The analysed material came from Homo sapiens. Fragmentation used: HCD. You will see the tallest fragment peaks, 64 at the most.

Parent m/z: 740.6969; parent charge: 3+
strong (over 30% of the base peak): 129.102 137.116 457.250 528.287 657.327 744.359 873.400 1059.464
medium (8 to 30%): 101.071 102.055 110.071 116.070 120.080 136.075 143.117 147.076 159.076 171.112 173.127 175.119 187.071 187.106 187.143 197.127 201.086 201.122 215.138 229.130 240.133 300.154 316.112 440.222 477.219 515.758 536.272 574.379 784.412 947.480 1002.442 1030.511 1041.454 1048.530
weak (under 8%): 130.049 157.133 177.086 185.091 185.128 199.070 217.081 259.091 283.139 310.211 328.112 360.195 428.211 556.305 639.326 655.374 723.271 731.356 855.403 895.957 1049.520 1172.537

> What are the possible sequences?
VAEQKVEYTLGEESEAPGQR, 0.99

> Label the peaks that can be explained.
Imm-Q	101.07
Imm-E	102.06
Imm-Y	136.08
a2	143.12
internal GE-CO	159.08
b2	171.11
y1	175.12
internal GE	187.07
internal TL-CO	187.14
internal TL-H2O	197.13
internal ES-H2O	199.07
internal AE	201.09
internal TL	215.14
internal ES	217.08
y4(2+)	229.13
internal EE	259.09
internal PGQ	283.14
b3	300.15
internal GEE	316.11
y3	360.20
b4	428.21
y4-NH3	440.22
y4	457.25
b9-H2O(2+)	515.76
y5	528.29
b5	556.31
b6	655.37
y6	657.33
y7	744.36
b7	784.41
y8	873.40
b8	947.48
y9	1002.44
b9-H2O	1030.51
y10-H2O	1041.45
b9	1048.53
y10	1059.46
y11	1172.54

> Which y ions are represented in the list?
y1, y3, y4, y5, y6, y7, y8, y9, y10 and y11.

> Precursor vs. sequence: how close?
The expected m/z is 740.6975, making the error -0.8 ppm.

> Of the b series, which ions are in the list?
b2, b3, b4, b5, b6, b7, b8 and b9.